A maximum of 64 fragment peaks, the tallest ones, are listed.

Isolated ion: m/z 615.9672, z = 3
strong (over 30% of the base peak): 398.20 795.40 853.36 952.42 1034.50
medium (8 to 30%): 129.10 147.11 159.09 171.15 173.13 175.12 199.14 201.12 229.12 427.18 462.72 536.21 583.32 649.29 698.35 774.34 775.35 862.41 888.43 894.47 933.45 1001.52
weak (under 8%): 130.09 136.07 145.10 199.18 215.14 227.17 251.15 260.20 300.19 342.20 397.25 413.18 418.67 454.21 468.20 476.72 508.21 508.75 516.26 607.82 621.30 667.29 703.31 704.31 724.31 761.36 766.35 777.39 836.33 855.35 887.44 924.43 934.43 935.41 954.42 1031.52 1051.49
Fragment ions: y1 (147.11) | y2 (260.20) | y3 (397.25) | y5 (583.32) | y6 (698.35) | y7 (795.40) | y7²⁺ (398.20) | y8 (894.47) | b6 (724.31) | b7 (853.36) | b7²⁺ (427.18) | b8 (952.42) | b8²⁺ (476.72) | b9 (1051.49) | y1-H2O (129.10) | y1-NH3 (130.09) | y7-H2O (777.39) | b7-NH3 (836.33) | b7-NH3²⁺ (418.67) | b8-NH3 (935.41) | b8-NH3²⁺ (468.20) | a8 (924.43) | int(EV-CO) (201.12) | int(EV) (229.12) | int(HL) (251.15) | int(PDGEH) (536.21) | int(PDGEHL) (649.29) | imm. W (159.09)
Candidate: WTHNGQEVVPDGEHLK (0.99)
Modified residues: none
Formula: C81H120N24O26
Backbone bonds with an ion: 9 of 15
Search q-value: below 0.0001
Likely co-fragmented peptide: VVTATDDAELAK, 2+, precursor 616.82. Ions: b2 (199.14) | b3 (300.19) | y7 (761.36) | y8 (862.41) | y9 (933.45) | y10 (1034.50)

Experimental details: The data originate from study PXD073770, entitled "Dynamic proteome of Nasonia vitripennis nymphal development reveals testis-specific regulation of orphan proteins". The sample derives from Nasonia vitripennis. Protease used: trypsin. The data come from Q Exactive HF.